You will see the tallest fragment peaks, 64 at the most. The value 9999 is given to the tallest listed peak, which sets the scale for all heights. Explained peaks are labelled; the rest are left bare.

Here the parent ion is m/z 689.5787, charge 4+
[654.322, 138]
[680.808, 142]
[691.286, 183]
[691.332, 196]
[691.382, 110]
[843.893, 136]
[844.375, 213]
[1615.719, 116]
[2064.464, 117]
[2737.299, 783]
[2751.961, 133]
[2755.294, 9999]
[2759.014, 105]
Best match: no reliable match
Measured neutral mass: 2754.286 Da

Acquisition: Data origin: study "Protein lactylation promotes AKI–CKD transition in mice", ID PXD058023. This sample is of Mus musculus origin. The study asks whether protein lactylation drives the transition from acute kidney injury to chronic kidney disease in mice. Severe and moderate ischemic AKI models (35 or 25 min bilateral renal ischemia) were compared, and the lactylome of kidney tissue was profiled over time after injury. Recorded for this sample: material: kidney. The proteins had been digested by trypsin. Tandem mass spectra were obtained on timsTOF Pro. Fragments with a clear isotope pattern were recalculated as singly charged ions.